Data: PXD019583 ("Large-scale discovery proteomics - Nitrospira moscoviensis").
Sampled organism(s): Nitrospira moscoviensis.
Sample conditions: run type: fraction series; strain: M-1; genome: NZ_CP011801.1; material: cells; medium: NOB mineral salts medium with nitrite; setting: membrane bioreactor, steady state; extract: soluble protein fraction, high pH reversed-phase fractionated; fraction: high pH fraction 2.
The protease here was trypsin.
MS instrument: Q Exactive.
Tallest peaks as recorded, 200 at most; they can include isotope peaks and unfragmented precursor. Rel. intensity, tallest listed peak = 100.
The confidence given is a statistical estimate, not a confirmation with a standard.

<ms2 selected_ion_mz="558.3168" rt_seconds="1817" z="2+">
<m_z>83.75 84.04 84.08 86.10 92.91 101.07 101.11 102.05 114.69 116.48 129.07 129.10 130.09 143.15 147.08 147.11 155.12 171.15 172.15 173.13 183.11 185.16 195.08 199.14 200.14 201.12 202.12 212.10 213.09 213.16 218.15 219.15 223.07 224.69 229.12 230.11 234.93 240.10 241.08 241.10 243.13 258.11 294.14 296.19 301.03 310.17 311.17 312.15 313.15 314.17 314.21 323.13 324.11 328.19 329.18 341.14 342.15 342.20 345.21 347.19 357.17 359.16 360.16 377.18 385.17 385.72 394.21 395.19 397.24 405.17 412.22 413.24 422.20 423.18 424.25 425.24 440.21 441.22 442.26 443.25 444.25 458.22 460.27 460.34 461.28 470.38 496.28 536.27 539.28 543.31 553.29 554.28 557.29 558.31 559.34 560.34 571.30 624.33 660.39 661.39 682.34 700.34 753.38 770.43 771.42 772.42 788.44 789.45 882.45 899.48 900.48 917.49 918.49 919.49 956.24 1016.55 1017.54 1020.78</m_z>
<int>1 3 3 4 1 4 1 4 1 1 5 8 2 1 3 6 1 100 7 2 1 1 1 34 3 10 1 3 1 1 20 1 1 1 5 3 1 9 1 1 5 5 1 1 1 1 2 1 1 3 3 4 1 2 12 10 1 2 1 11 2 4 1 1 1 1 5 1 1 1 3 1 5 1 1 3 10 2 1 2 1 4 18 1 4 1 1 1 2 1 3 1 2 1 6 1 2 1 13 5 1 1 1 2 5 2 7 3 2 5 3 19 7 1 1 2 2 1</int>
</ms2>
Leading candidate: VVEQTVLEAK, probability 99%
Modifications: none | Elemental formula: C49H86N12O17 | Calculated monoisotopic mass: 1114.6234 Da | Error: -3.9 ppm | Intensity explained: 80%
Interpreted peaks: imm. E-H2O (84.04), imm. K-NH3 (84.08), imm. L/I (86.10), imm. Q (101.07), imm. K (101.11), imm. E (102.05), y1-H2O (129.10), y1-NH3 (130.09), y1 (147.11), a2 (171.15), a2 13C (172.15), internal VL-CO (185.16), b2 (199.14), y2-H2O (200.14), y2-NH3 (201.12), y2-NH3 13C (202.12), internal QT-H2O (212.10), internal VL (213.16), y2 (218.15), y2 13C (219.15), internal VE (229.12), internal QT (230.11), internal EQ-H2O (240.10), internal EQ-H2O 13C (241.10), internal LE (243.13), internal EQ (258.11), internal TVL-H2O (296.19), b3-H2O (310.17), internal LEA (314.17), internal TVL (314.21), b3 (328.19), y3-H2O (329.18), internal EQT-H2O (341.14), internal EQT-H2O 13C (342.15), internal VLE (342.20), y3 (347.19), internal VEQ (357.17), internal EQT (359.16), internal EQT 13C (360.16), y7-H2O++ (385.72), internal VLEA (413.24), y4-H2O (442.26), y4-NH3 (443.25), y4-NH3 13C (444.25), internal VEQT (458.22), y4 (460.27), y4 13C (461.28), b5-H2O (539.28), y6 (660.39), y6 13C (661.39), y7-NH3 (771.42), y7-NH3 13C (772.42), y7 (788.44), y7 13C (789.45), y8-H2O (899.48), y8-H2O 13C (900.48), y8 (917.49), y8 13C (918.49)